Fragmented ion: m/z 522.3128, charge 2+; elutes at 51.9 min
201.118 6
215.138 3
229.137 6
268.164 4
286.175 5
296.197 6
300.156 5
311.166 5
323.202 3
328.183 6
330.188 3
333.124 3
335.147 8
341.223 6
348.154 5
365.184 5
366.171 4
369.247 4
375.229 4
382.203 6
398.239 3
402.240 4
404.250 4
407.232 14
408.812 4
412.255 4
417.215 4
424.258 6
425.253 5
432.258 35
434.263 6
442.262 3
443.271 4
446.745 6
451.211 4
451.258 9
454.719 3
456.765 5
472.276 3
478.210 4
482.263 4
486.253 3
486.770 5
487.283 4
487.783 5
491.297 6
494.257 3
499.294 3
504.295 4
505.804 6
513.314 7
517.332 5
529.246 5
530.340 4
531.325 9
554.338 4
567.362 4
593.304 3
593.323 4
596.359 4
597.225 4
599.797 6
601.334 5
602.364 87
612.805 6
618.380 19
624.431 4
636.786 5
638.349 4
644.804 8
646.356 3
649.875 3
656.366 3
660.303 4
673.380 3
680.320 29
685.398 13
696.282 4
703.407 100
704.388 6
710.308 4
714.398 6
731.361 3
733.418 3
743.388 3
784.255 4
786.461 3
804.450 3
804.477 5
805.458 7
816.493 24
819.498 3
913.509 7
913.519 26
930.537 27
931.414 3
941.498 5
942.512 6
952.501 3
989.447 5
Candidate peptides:
1) LNLTAVGVTR (confident)
Modifications: none
Chemical formula: C45H82N14O14
Monoisotopic mass: 1042.6135 Da
Bonds covered: 7 of 9
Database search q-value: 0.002
Organism: Flavobacterium johnsoniae
Observed mass: 1042.611 Da
Stretches of unproven order: V8-R10
Ion assignments: 215.14 = LT internal; 268.16 = LTA-18 internal; 286.18 = LTA internal; 323.20 = b3-18; 341.22 = b3; 375.23 = y3; 424.26 = b4-18; 432.26 = y4; 442.26 = b4; 456.77 = y9-18^2; 513.31 = precursor-18^2; 531.33 = y5; 602.36 = y6; 685.40 = y7-18; 703.41 = y7; 816.49 = y8; 913.51 = y9-17; 930.54 = y9

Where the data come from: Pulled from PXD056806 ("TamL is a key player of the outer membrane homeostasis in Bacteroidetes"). Sample organism: Flavobacterium johnsoniae. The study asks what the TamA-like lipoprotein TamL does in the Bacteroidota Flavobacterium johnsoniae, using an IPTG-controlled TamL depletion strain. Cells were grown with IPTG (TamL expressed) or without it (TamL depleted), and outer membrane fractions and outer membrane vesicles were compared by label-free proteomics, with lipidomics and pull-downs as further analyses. Sample conditions: medium: CYE medium. Protein cleavage by trypsin. The data come from timsTOF Pro.